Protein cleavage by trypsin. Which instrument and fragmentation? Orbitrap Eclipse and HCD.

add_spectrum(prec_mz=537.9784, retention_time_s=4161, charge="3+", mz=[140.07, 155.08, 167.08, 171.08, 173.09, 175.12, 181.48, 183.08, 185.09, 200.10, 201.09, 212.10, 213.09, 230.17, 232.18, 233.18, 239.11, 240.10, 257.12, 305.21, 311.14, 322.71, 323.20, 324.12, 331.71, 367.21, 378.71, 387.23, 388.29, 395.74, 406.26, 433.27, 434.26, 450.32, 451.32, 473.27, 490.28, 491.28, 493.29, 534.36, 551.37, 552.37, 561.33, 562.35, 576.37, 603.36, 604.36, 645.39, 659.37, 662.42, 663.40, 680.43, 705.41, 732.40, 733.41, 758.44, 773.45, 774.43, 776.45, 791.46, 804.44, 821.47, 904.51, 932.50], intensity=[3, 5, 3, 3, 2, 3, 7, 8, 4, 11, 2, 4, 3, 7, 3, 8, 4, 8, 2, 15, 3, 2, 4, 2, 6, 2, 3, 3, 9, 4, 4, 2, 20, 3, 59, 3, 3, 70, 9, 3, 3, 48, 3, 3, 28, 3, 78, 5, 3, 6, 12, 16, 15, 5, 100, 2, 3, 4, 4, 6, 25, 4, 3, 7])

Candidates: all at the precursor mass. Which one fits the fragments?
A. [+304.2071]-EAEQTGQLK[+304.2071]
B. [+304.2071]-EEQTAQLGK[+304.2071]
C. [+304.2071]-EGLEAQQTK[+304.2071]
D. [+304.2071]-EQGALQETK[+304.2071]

Answer: C

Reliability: 99%
Peaks accounted for: int EA-28 173.09, int EA-18 183.08, int AQ 200.10, int EA 201.09, int QQ 257.12, tag ion 305.21, y3-18^2+ 331.71, y4-18^2+ 395.74, a1 406.26, b1 434.26, y1 451.32, b2-18 473.27, b2 491.28, y2-18 534.36, y2 552.37, y7^2+ 561.33, a3 576.37, b3 604.36, y3-18 662.42, y3-17 663.40, y3 680.43, a4 705.41, b4 733.41, a5 776.45, y4-17 791.46, b5 804.44, a6 904.51, b6 932.50